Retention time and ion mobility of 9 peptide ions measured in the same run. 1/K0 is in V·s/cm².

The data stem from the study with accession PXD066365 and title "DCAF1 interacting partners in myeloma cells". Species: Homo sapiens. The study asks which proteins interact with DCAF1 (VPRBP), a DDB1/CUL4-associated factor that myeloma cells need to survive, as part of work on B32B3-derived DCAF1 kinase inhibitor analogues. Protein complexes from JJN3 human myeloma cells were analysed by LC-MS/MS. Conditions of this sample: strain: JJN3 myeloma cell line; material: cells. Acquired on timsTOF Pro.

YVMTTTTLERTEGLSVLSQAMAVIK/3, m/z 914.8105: 107.5 min, 1/K0 1.119
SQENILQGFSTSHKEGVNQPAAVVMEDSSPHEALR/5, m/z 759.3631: 81.5 min, 1/K0 0.982
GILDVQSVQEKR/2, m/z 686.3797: 53.1 min, 1/K0 0.986
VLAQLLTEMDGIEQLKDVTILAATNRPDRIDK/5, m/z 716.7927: 108.3 min, 1/K0 0.919
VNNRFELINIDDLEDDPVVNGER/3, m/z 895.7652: 98.5 min, 1/K0 0.973
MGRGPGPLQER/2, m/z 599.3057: 32.8 min, 1/K0 0.880
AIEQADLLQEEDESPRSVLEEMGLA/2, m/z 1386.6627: 108.9 min, 1/K0 1.392
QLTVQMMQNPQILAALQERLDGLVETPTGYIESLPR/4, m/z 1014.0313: 115.3 min, 1/K0 1.102
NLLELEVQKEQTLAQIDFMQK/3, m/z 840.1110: 101.8 min, 1/K0 1.048